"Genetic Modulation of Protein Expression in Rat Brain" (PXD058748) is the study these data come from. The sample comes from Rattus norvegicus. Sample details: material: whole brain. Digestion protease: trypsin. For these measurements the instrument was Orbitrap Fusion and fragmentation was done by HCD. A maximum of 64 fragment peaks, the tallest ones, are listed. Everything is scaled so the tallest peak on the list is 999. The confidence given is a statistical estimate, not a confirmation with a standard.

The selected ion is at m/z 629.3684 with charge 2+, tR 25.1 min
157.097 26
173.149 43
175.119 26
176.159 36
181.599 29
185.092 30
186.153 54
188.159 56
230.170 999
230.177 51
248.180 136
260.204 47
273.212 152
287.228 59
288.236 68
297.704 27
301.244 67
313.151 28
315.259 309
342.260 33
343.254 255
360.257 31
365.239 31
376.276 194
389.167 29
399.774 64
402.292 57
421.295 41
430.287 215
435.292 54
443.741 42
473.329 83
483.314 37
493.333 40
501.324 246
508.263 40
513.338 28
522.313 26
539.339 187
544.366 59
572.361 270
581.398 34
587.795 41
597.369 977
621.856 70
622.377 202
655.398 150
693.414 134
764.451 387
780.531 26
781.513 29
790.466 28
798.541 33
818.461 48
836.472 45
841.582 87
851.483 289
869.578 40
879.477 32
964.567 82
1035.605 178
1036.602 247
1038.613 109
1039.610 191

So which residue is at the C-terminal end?
Lysine [K].

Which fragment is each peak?
y1 +K[+229.1629] = 376.28, y2 +Y = 539.34, b1 +[+229.1629]-I = 343.25, b2 +S = 430.29, b3 +A = 501.32, b4 +A = 572.36, y2-NH3 = 522.31, y3-CH4SO = 622.38, y4-CH4SO = 693.41, y5-CH4SO = 764.45, y6-CH4SO = 851.48, b3-H2O = 483.31, b5-CH4SO = 655.40, b6-CH4SO = 818.46, a1 = 315.26, a2 = 402.29, a3 = 473.33, a4 = 544.37, prec-CH4SO++ = 597.37, tag ion = 230.17

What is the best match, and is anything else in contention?
#1 [+229.1629]-ISAAM[+15.9949]YK[+229.1629]: 99%

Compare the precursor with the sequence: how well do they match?
The deviation from the calculated m/z of 629.3675 is +1.4 ppm.

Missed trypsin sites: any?
No, none.

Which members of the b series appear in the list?
b1, b2, b3 and b4.

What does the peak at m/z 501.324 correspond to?
m/z 501.324 is assigned as b3, that is, the first 3 residues (ISA), charge 1+.